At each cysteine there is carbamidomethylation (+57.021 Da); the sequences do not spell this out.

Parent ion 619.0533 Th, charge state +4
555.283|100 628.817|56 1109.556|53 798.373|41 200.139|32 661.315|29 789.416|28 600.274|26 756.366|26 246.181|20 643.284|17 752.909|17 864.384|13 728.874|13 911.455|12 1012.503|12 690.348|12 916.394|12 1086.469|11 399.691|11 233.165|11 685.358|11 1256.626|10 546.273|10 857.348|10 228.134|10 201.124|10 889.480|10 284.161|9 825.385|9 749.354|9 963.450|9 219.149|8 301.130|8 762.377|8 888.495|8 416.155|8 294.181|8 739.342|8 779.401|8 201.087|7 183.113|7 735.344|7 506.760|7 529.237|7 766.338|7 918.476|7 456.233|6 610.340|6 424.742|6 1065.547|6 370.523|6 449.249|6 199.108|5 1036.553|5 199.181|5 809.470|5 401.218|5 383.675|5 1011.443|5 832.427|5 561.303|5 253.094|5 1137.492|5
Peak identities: y2 +VK (246.181), y6 (661.315), y7 +H (798.373), y7^2+ (399.691), y8 +I (911.455), y8^2+ (456.233), y9 +T (1012.503), y9^2+ (506.760), y10 +P (1109.556), y10^2+ (555.283), y10^3+ (370.523), y11 +F (1256.626), y11^2+ (628.817), y12^2+ +L (685.358), y13^2+ +S (728.874), y14^2+ +T (779.401), y19^3+ (749.354), b2 +NL (228.134), b5 +YHN[Deamidated] (643.284), b6 +L (756.366), b7 +C (916.394), y10-H2O^2+ (546.273), b6-NH3 (739.342), b9-H2O (1086.469), b10-H2O^2+ (600.274), a2 (200.139), int SL-H2O (183.113), int PT (199.108), int SL (201.124), int HN[Deamidated] (253.094), int YH (301.130), int YHN[Deamidated] (416.155), int PTIH (449.249), int LYHN[Deamidated] (529.237)
Best hit: NLYHN[Deamidated]LCTSLFPTIHGNDEVK
How sure: 60%
Next best: N[Deamidated]LYHNLCTSLFPTIHGNDEVK (confidence 35%)
These differ only in where the modification sits.
Protein match: DNA replication licensing factor MCM6 (MCM6, Q14566); Protein positions: 345-365; Organism: Homo sapiens; Observed mass: 2472.184 Da

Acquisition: Sampled organism(s): Homo sapiens. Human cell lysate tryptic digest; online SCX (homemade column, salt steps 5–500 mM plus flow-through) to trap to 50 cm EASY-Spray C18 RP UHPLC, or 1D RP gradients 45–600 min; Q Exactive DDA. Recorded for this sample: run type: fraction series; material: cell lysate tryptic digest; method: 2D SCX-RP UHPLC-MS/MS, long gradients; fraction: SCX 100 mM salt step. Cleaved with trypsin. The experiment used HCD for fragmentation.